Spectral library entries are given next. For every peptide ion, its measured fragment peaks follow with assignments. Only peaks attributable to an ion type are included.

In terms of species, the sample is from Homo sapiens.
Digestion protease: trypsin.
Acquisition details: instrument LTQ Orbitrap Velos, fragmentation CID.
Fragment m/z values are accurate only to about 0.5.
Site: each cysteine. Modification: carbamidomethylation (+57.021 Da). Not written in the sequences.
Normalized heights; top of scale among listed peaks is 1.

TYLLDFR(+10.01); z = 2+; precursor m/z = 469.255
136.1 (0.023) = Imm-Y
237.1 (0.587) = a2+
265.0 (0.351) = b2+
332.2 (0.283) = y2+
337.3 (0.125) = y5++
378.2 (0.136) = b3+
379.3 (0.036) = b3+ isotope
491.2 (0.035) = b4+
560.2 (0.437) = y4+
561.2 (0.133) = y4+ isotope
606.2 (0.058) = b5+
607.3 (0.022) = b5+ isotope
673.3 (1.000) = y5+
674.3 (0.281) = y5+ isotope
836.4 (0.025) = y6+
Match probability: 0.99

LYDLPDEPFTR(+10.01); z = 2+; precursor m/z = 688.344
249.1 (0.062) = a2+
277.2 (0.036) = b2+
392.2 (0.362) = b3+
393.2 (0.061) = b3+ isotope
477.2 (0.119) = a4+
492.8 (0.028) = y8++
505.2 (0.064) = b4+
506.3 (0.018) = b4+ isotope
530.2 (0.132) = y4+
531.2 (0.022) = y4+ isotope
659.3 (0.102) = y5+
660.2 (0.030) = y5+ isotope
774.4 (0.048) = y6+
775.4 (0.019) = y6+ isotope
846.4 (0.036) = b7+
871.4 (1.000) = y7+
872.4 (0.367) = y7+ isotope
984.5 (0.065) = y8+
985.4 (0.018) = y8+ isotope
1099.4 (0.152) = y9+
1100.4 (0.070) = y9+ isotope
Match probability: 0.99

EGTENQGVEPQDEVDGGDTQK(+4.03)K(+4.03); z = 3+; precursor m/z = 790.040
478.3 (0.104) = y9++
512.2 (0.099) = y4+
641.2 (0.099) = b6-H2O+
664.3 (0.067) = y12++
684.3 (0.099) = y6+
698.2 (0.215) = b7-H2O+ or b13-H2O++
703.8 (0.118) = y13-H2O++
712.7 (0.535) = y13++
723.3 (0.102) = y7-H2O+
741.3 (0.168) = y7+
742.4 (0.094) = y7+ isotope
827.1 (0.190) = y15++
846.4 (0.094) = y16-H2O++
855.6 (1.000) = y16++
910.7 (0.300) = y17-H2O++ or y17-NH3++
955.5 (0.099) = y9+
976.2 (0.206) = y18++
1084.5 (0.054) = y10+
1424.6 (0.051) = y13+
1425.6 (0.048) = y13+ isotope
Match probability: 0.99

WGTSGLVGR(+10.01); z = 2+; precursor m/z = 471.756
185.2 (0.049) = y1+
242.2 (0.200) = y2+
244.2 (0.111) = b2+
341.2 (1.000) = y3+
345.2 (0.121) = b3+
432.2 (0.075) = b4+
511.3 (0.649) = y5+
512.3 (0.116) = y5+ isotope
580.4 (0.043) = y6-H2O+
598.4 (0.490) = y6+
599.5 (0.214) = y6+ isotope
683.4 (0.040) = b7-H2O+
699.4 (0.254) = y7+
700.4 (0.080) = y7+ isotope
756.5 (0.223) = y8+
757.5 (0.061) = y8+ isotope
Match probability: 0.99

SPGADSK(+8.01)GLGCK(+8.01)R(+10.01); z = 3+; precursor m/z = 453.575
354.6 (0.234) = b8++ or y6++
411.4 (0.243) = b9++
520.2 (0.091) = y4-H2O+ or b11++
538.2 (1.000) = y4+
539.3 (0.202) = y4+ isotope
708.3 (0.298) = b8+ or y6+
821.4 (0.069) = b9+
822.5 (0.033) = b9+ isotope
Match probability: 0.95

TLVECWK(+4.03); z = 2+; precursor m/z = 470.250
187.1 (0.335) = a2+
215.1 (0.278) = b2+
363.2 (0.112) = y5++
425.1 (0.133) = b4-H2O+
443.3 (0.099) = b4+
497.2 (0.055) = y3+
626.3 (0.293) = y4+
627.3 (0.150) = y4+ isotope
725.3 (1.000) = y5+
726.3 (0.504) = y5+ isotope
Match probability: 0.95